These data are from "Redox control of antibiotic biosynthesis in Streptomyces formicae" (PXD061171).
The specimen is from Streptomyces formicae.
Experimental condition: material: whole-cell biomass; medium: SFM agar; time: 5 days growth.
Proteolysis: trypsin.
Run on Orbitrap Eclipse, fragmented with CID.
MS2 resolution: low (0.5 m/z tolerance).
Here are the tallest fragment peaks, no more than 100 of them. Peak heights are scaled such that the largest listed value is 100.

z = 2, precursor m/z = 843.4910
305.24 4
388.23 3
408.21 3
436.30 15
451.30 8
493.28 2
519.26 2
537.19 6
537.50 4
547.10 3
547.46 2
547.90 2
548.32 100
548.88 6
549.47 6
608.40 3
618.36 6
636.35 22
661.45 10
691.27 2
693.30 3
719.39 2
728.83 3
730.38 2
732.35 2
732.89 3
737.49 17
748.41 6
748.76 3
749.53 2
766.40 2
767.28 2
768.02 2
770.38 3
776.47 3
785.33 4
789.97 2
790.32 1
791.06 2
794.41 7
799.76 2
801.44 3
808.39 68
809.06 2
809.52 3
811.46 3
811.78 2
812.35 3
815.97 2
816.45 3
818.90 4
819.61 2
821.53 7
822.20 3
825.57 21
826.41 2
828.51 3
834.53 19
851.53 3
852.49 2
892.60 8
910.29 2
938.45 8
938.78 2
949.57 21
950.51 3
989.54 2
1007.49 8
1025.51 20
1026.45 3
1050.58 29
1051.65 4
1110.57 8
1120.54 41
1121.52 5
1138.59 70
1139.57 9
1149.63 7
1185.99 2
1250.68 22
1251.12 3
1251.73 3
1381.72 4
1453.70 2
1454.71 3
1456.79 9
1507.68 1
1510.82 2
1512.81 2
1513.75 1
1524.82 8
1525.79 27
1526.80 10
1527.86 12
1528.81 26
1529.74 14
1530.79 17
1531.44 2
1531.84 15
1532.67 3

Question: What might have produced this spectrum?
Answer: [TMTpro]-MTVTGGSSLPK[TMTpro]
Estimated confidence: secure

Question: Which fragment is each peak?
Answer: 408.21 [a1] | 436.30 [b1] | 451.30 [y1] | 519.26 [b2-H2O] | 537.19 [b2] | 548.32 [y2] | 608.40 [a3] | 618.36 [b3-H2O] | 636.35 [b3] | 661.45 [y3] | 719.39 [b4-H2O] | 737.49 [b4] | 748.41 [y4] | 776.47 [b5-H2O] | 794.41 [b5] | 834.53 [p-H2O(2+)] | 851.53 [b6] | 852.49 [b6 iso1] | 892.60 [y6] | 938.45 [b7] | 949.57 [y7] | 950.51 [y7 iso1] | 1007.49 [b8-H2O] | 1025.51 [b8] | 1026.45 [b8 iso1] | 1050.58 [y8] | 1051.65 [y8 iso1] | 1110.57 [a9] | 1120.54 [b9-H2O] | 1121.52 [b9-H2O iso1] | 1138.59 [b9] | 1139.57 [b9 iso1] | 1149.63 [y9] | 1250.68 [y10]

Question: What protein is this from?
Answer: Chaperone protein DnaK (dnaK, A0ABY3WRG9), residues 475 to 485.